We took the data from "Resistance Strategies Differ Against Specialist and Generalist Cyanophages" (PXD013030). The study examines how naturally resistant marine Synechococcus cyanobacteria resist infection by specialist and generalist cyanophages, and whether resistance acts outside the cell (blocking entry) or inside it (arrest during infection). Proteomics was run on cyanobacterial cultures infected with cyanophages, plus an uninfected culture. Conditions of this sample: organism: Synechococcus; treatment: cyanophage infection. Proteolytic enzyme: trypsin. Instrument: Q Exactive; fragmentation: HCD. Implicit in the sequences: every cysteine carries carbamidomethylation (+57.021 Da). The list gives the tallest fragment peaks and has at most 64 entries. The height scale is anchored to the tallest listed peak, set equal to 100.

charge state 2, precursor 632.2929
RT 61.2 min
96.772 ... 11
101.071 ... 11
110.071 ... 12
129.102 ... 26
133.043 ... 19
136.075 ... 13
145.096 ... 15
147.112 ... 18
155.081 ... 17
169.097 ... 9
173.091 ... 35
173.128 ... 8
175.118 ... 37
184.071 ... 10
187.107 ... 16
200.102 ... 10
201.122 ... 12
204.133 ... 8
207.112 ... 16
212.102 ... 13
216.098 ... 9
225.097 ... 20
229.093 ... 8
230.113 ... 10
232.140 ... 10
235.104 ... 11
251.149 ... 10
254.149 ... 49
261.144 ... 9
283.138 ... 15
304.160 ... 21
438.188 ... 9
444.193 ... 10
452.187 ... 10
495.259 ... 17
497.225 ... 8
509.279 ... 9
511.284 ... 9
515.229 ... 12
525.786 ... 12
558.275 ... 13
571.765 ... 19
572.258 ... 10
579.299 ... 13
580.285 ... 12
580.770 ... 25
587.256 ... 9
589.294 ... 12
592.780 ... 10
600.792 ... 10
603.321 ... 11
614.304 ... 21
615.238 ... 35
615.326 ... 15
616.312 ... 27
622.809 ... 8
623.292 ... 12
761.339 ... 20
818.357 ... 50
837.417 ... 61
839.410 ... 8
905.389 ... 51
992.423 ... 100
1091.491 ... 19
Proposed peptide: ATVSSGGDEEVGR
Reliability: very high
Formula: C49H82N16O23
Theoretical neutral mass: 1262.5739 Da
Error: -2.1 ppm
Explained intensity: 38%
Precursor neutral mass: 1262.571 Da
Residues the ladder does not order: A1-T2, G7-D8, E9-V11
Explained peaks: 145.096 -> a2 | 155.081 -> b2-H2O | 173.091 -> b2 | 175.118 -> y1 | 232.140 -> y2 | 254.149 -> b3-H2O | 444.193 -> y9-H2O++ | 589.294 -> y5 | 623.292 -> prec-H2O++ | 761.339 -> y7 | 818.357 -> y8 | 905.389 -> y9 | 992.423 -> y10 | 1091.491 -> y11